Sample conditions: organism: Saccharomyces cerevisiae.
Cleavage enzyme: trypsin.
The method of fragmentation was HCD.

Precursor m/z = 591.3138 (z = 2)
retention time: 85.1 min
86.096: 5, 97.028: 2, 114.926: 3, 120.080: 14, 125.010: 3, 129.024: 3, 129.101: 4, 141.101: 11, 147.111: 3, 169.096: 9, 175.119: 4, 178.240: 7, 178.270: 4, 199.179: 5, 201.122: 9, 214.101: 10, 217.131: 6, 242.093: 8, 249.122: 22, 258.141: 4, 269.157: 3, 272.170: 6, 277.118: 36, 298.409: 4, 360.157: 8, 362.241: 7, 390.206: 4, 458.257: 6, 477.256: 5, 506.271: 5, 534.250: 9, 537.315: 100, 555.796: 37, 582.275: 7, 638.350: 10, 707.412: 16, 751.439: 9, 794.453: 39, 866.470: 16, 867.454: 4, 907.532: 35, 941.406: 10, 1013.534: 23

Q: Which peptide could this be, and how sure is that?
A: APFDLFESKK - confident

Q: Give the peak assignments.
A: {"86.096": "imm(L/I)", "120.080": "imm(F)", "141.101": "a(2)", "147.111": "y(1)", "169.096": "b(2)", "360.157": "internal-PFD", "362.241": "y(3)", "390.206": "internal-LFE", "555.796": "y(9)++", "638.350": "y(5)", "751.439": "y(6)", "866.470": "y(7)", "1013.534": "y(8)"}

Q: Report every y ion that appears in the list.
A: y1, y3, y5, y6, y7, y8 and y9.

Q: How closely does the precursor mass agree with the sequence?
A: Theoretical m/z 591.3137; mass error +0.2 ppm.

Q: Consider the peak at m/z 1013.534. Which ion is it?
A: mz=1013.534; ion=y(8); description=the last 8 residues (FDLFESKK), charge 1+

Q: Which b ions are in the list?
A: b2.